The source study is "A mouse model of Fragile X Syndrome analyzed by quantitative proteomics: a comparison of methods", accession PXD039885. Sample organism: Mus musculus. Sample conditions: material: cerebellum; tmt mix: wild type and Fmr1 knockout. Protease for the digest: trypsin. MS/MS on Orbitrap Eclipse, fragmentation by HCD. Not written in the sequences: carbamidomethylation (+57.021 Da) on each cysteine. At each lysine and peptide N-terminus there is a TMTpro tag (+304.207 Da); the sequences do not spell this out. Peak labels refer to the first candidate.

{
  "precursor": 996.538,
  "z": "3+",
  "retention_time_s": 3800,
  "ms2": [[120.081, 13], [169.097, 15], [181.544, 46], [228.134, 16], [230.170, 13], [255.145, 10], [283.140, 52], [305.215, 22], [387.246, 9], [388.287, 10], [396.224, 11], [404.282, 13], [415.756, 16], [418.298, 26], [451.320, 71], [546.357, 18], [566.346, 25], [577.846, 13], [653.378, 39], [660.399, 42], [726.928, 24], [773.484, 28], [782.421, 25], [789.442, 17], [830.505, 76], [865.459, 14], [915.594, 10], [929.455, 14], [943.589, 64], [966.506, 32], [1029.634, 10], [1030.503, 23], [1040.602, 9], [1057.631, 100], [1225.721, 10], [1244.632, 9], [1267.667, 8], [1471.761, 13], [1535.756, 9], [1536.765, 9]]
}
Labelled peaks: y1 451.320; y2 566.346; y3 653.378; y4 782.421; y5 929.455; y6 1030.503; y8 1244.632; y11 1535.756; b1 418.298; b2 546.357; b3 660.399; b4 773.484; b5 830.505; b6 943.589; b7 1057.631; b9 1225.721; y5-CH4SO 865.459; y6-CH4SO 966.506; y9-CH4SO 1267.667; y11-CH4SO 1471.761; b7-NH3 1040.602; a6 915.594; a7 1029.634; internal-PA 169.097; internal-NL 228.134; internal-NPA 283.140; internal-INPA 396.224; imm(F) 120.081; cleaved tag 305.215; y11+i 1536.765
Peptide: LQNLGINPANIGFSTLTM[Oxidation]ESDK
Assignment confidence: 99%
Formula: C118[13C]14H217N29[15N]4O42S
Monoisotopic mass: 2986.5931 Da
Bonds covered: 16 of 21
Precursor neutral mass: 2986.592 Da